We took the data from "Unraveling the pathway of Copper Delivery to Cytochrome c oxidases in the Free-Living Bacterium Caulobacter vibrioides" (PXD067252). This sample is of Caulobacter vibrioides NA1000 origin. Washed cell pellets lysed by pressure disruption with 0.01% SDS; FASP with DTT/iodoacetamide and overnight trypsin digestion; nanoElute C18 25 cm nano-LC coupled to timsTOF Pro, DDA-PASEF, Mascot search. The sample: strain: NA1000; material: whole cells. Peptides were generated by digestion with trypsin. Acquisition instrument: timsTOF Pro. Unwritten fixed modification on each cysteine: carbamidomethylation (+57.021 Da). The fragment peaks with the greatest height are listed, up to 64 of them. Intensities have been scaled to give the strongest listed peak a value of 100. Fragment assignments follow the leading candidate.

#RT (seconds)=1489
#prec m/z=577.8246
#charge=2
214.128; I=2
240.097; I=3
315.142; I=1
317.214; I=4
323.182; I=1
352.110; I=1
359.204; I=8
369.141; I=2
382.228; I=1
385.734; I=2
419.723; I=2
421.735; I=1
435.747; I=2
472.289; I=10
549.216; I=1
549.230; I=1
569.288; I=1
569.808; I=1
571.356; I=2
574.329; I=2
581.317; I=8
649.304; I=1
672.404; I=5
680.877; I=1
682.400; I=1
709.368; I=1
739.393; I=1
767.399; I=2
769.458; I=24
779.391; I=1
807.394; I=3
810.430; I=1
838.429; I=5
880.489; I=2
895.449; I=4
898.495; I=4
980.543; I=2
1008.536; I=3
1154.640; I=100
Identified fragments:
214.128	b(2)
317.214	y(3)
419.723	b(8)(2+)
435.747	y(8)(2+)
574.329	y(5)
581.317	b(6)
739.393	a(7)
767.399	b(7)
810.430	a(8)
838.429	b(8)
895.449	b(9)
980.543	a(10)
1008.536	b(10)
1154.640	parent
Top hit: GRAPAQWAGLK
Reliability: 0.90
PTMs: none; Molecular formula: C52H83N17O13; Calculated mass: 1153.6356 Da; Protein: ADP-L-glycero-D-manno-heptose-6-epimerase (hldD, A0A0H3C831); Protein positions: 167-177; Measured neutral mass: 1153.635 Da
Probable co-eluting peptide: EQEPTVLPSR (2+), giving y(3) 359.204, y(4) 472.289, y(5) 571.356, y(6) 672.404, y(7) 769.458, y(8) 898.495